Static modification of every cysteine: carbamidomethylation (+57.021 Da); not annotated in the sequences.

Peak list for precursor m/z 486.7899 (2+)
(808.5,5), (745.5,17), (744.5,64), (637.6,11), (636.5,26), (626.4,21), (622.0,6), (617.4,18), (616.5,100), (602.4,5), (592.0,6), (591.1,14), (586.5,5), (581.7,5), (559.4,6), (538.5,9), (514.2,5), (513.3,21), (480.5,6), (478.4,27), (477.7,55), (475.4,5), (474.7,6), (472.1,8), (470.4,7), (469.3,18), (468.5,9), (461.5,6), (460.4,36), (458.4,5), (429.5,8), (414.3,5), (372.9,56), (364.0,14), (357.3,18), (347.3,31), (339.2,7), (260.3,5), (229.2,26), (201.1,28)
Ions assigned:
  260.3 y2 +LK
  347.3 y3 +S
  460.4 y4 +I
  559.4 y5 +V
  616.5 y6 +G
  744.5 y7 +Q
  372.9 y7++
  429.5 y8++ +L
  229.2 b2 +DL
  357.3 b3 +Q
  414.3 b4 +G
  513.3 b5 +V
  626.4 b6 +I
  364.0 y7-H2O++
  339.2 b3-H2O
  808.5 b8-H2O
  201.1 a2
  477.7 parent-H2O++
  461.5 y4 isotope
  514.2 b5 isotope
  617.4 y6 isotope
  745.5 y7 isotope
Sequence: DLQGVISLK, secure, 99%
Chemical formula: C43H77N11O14
Theoretical neutral mass: 971.5651 Da
Mass error: +0.1 ppm
Share of listed intensity explained: 76%
Cleavages seen: 7 of 8
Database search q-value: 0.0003
Order not shown by the fragments: L8-K9

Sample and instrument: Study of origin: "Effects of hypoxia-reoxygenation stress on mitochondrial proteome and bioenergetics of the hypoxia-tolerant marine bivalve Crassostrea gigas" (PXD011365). Species: Magallana gigas. The sample: material: gill mitochondria; extract: phosphoprotein-enriched mitochondrial proteins. Digestion of the proteins employed trypsin. Expect fragment mass errors of up to 0.5 m/z.